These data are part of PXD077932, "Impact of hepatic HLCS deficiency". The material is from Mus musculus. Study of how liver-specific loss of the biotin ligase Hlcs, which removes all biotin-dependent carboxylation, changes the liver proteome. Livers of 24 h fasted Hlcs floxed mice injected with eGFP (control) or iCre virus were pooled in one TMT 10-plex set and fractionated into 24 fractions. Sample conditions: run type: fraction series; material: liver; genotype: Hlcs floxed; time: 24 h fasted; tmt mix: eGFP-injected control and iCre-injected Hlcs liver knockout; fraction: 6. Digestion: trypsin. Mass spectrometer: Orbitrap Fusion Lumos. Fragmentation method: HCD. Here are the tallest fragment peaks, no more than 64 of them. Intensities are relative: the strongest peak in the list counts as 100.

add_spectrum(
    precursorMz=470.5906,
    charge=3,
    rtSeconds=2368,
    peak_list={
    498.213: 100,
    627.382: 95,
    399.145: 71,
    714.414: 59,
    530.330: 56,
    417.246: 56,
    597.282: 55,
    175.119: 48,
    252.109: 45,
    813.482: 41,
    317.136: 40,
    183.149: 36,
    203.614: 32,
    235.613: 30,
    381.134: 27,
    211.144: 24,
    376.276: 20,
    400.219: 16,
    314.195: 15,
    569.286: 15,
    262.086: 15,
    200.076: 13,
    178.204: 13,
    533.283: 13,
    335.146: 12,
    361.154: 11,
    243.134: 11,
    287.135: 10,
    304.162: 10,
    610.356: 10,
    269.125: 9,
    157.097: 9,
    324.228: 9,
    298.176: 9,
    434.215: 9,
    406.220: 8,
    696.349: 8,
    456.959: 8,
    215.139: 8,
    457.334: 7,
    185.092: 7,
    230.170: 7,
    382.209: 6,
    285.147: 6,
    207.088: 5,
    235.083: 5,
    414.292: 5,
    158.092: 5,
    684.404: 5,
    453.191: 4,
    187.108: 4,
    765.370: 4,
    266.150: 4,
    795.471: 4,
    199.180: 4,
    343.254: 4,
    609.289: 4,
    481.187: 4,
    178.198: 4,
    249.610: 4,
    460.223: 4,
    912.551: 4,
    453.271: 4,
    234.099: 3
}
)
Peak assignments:
| m/z | ion |
|---|---|
| 498.213 | b4 |
| 627.382 | y5 |
| 399.145 | b3 |
| 714.414 | y6 |
| 530.330 | y4 |
| 417.246 | y3 |
| 597.282 | b5 |
| 175.119 | y1 |
| 252.109 | b2 |
| 813.482 | y7 |
| 183.149 | int(PI-CO) |
| 381.134 | b3-H2O |
| 211.144 | int(PI) |
| 400.219 | y3-NH3 |
| 314.195 | y5++ |
| 569.286 | a5 |
| 262.086 | int(NM(+15.99)) |
| 200.076 | b3++ |
| 533.283 | b5-CH4SO |
| 335.146 | b3-CH4SO |
| 361.154 | int(NM(+15.99)V) |
| 243.134 | int(LE) |
| 287.135 | y2-NH3 |
| 304.162 | y2 |
| 610.356 | y5-NH3 |
| 157.097 | int(SP-CO) |
| 324.228 | int(PIL) |
| 298.176 | int(SPI) |
| 434.215 | b4-CH4SO |
| 696.349 | b6 |
| 215.139 | int(LE-CO) |
| 185.092 | int(SP) |
| 235.083 | b2-NH3 |
| 158.092 | y1-NH3 |
| 187.108 | int(VS) |
| 765.370 | b7-H2O |
| 795.471 | y7-H2O |
| 481.187 | b4-NH3 |
| 249.610 | b4++ |
| 460.223 | int(NM(+15.99)VV) |
| 912.551 | y8 |
| 453.271 | int(PILE) |
| 234.099 | b2-H2O |
Proposed peptide: HNM(+15.99)VVVSPILER
Estimated confidence: very high, 99%
Modified residues: oxidation on M3 | Calculated mass: 1408.7497 Da | Error: +0.2 ppm | Share of listed intensity explained: 81% | Bonds covered: 10 of 11 | Order not fixed by the main ion series: H1-N2